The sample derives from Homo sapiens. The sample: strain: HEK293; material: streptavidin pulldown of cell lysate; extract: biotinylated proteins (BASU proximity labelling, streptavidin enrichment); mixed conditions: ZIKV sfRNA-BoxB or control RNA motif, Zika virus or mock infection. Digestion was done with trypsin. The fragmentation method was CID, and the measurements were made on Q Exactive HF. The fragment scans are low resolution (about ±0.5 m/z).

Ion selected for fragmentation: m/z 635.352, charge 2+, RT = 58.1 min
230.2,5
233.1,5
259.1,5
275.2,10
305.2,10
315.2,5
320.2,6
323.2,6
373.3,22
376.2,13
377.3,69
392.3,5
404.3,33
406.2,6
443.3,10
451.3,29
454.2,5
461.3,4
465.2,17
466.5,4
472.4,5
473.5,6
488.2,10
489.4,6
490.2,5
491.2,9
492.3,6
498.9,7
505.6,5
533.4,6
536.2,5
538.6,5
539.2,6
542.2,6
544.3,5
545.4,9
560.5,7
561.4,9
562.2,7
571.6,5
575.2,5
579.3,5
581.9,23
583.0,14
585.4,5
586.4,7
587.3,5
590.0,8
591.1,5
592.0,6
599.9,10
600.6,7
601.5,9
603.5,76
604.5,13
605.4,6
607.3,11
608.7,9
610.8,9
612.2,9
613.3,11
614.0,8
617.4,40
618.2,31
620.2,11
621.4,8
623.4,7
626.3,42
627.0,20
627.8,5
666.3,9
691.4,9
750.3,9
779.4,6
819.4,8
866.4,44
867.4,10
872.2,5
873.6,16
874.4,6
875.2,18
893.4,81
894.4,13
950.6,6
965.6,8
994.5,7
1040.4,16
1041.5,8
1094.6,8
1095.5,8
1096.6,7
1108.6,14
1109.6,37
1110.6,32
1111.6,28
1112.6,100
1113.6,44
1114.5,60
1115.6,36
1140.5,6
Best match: [TMTpro]-VSLSSDTTR 0.99
Molecular formula: C46[13C]7H93N13[15N]2O20 | Share of listed intensity explained: 24% | Cleavages seen: 6 of 8 | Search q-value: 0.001 | Neutral mass: 1268.689 Da
Ion assignments: y3 at 377.3; y5 at 579.3; y6 at 666.3; y7 at 779.4; y8 at 866.4; b1 at 404.3; b2 at 491.2; b4 at 691.4; b6 at 893.4; b7 at 994.5; y2-NH3 at 259.1; b3-H2O at 586.4; a1 at 376.2; parent-H2O++ at 626.3; y8 13C at 867.4; b6 13C at 894.4